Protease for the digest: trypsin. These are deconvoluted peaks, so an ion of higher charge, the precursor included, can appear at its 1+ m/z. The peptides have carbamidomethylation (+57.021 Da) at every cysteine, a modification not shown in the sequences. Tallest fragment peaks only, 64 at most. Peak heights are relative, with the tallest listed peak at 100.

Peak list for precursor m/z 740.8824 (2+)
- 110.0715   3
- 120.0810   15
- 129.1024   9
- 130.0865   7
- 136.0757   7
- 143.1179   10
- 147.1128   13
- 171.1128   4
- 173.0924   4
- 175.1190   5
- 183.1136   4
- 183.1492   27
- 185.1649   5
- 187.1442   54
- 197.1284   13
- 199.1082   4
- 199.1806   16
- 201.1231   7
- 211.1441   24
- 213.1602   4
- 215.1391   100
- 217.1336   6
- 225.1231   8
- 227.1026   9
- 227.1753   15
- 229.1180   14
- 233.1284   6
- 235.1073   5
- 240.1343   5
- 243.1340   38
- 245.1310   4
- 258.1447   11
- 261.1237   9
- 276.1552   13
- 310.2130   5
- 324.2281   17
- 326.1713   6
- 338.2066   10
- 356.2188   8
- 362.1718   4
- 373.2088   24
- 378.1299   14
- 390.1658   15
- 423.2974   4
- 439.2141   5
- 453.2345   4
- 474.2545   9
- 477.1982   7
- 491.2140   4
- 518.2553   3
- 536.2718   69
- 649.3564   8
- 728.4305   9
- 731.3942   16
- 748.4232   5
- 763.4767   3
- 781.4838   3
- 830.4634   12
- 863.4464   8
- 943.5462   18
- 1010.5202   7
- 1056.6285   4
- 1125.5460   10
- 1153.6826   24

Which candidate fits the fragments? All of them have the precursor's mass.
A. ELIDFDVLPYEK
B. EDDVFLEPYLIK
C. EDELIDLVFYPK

Option A. How many b and y ions does each candidate match? 11 for A, 1 for B and 1 for C.

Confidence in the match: 0.99
Explained peaks: 120.0810 immonium F, 129.1024 y1-18, 130.0865 y1-17, 136.0757 immonium Y, 147.1128 y1, 183.1492 LP-28 internal, 185.1649 VL-28 internal, 199.1806 LI-28 internal, 201.1231 ID-28 internal, 211.1441 LP internal, 213.1602 VL internal, 215.1391 a2, 225.1231 b2-18, 227.1753 LI internal, 229.1180 ID internal, 233.1284 PY-28 internal, 243.1340 b2, 258.1447 y2-18, 261.1237 PY internal, 276.1552 y2, 310.2130 VLP internal, 338.2066 b3-18, 356.2188 b3, 362.1718 FDV internal, 378.1299 DFD internal, 390.1658 PYE internal, 439.2141 y3, 453.2345 b4-18, 477.1982 DFDV internal, 491.2140 IDFD internal, 518.2553 y4-18, 536.2718 y4, 649.3564 y5, 731.3942 y6-17, 748.4232 y6, 863.4464 y7, 1010.5202 y8, 1125.5460 y9